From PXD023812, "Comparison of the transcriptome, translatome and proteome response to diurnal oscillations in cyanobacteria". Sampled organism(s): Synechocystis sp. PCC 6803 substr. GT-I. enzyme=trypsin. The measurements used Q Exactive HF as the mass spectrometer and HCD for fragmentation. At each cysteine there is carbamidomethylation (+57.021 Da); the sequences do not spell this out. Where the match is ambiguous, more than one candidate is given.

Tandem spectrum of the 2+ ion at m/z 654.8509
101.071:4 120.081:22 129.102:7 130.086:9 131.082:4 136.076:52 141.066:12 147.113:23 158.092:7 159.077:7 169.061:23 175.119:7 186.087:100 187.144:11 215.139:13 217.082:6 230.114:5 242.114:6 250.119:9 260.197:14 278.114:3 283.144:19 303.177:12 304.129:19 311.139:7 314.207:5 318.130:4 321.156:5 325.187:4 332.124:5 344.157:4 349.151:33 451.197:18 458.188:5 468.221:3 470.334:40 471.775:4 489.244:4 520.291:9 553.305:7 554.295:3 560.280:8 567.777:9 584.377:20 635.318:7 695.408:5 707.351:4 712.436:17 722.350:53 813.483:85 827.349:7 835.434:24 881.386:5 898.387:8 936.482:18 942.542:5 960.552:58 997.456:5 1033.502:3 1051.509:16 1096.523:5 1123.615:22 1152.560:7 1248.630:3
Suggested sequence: ANYFTQNPILK
Confidence in the match: very high
Chemical formula: C61H93N15O17
Share of listed intensity explained: 65%
Bonds covered: 8 of 10
Protein: Uncharacterized protein sll1526 (sll1526, P74360)
Organism: Synechocystis sp.
Neutral mass: 1307.687 Da
Stretches of unproven order: A1-N2, P8-I9
Annotation: 101.07 imm(Q); 120.08 imm(F); 129.10 y1-H2O; 130.09 y1-NH3; 136.08 imm(Y); 147.11 y1; 158.09 a2; 169.06 b2-NH3; 186.09 b2; 230.11 internal TQ; 250.12 internal NY-CO; 260.20 y2; 278.11 internal NY; 283.14 internal YF-CO; 311.14 internal YF; 321.16 a3; 325.19 internal NPI; 332.12 b3-NH3; 344.16 internal TQN; 349.15 b3; 470.33 y4; 471.78 y8-H2O++; 553.31 y9-H2O++; 584.38 y5; 695.41 y6-NH3; 712.44 y6; 813.48 y7; 942.54 y8-H2O; 960.55 y8; 1123.62 y9